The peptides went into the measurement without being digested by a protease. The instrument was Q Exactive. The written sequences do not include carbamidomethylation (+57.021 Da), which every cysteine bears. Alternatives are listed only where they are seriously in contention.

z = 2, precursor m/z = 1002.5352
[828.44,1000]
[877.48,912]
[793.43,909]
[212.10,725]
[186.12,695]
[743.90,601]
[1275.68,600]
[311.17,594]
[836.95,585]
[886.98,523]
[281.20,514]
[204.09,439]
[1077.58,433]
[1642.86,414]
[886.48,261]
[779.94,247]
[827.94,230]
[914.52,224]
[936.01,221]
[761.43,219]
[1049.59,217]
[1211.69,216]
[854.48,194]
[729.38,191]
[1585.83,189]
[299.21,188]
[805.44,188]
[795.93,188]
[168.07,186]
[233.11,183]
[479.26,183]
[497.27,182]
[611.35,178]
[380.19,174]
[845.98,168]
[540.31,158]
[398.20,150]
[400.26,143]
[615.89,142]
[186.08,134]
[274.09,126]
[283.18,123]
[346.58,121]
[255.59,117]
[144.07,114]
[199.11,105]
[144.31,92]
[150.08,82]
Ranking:
1. GKLTGM[Oxidation]AFRVPTPNVSVVD (99%)
Share of listed intensity explained: 67%; Cleavages seen: 10 of 18; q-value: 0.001; Order not shown by the fragments: G1-K2, G5-V10, P11-T12, P13-N14
Annotation:
[828.44,1000] = n/a
[877.48,912] = b17-H2O(2+)
[793.43,909] = b15(2+)
[212.10,725] = internal PN
[186.12,695] = b2
[743.90,601] = b14(2+)
[1275.68,600] = b12
[311.17,594] = internal PNV
[836.95,585] = b16(2+)
[886.98,523] = b17(2+) isotope
[281.20,514] = b3-H2O
[204.09,439] = n/a
[1077.58,433] = b10
[1642.86,414] = n/a
[886.48,261] = b17(2+)
[779.94,247] = n/a
[827.94,230] = b16-H2O(2+)
[914.52,224] = b9-CH4SO
[936.01,221] = b18(2+)
[761.43,219] = n/a
[1049.59,217] = a10
[1211.69,216] = b12-CH4SO
[854.48,194] = n/a
[729.38,191] = y7
[1585.83,189] = n/a
[299.21,188] = b3
[805.44,188] = n/a
[795.93,188] = n/a
[168.07,186] = n/a
[233.11,183] = y2
[479.26,183] = n/a
[497.27,182] = internal PNVSV
[611.35,178] = b7-CH4SO
[380.19,174] = n/a
[845.98,168] = n/a
[540.31,158] = b6-CH4SO
[398.20,150] = internal PNVS
[400.26,143] = b4
[615.89,142] = n/a
[186.08,134] = n/a
[274.09,126] = n/a
[283.18,123] = n/a
[346.58,121] = n/a
[255.59,117] = n/a
[144.07,114] = n/a
[199.11,105] = internal PT
[144.31,92] = n/a
[150.08,82] = n/a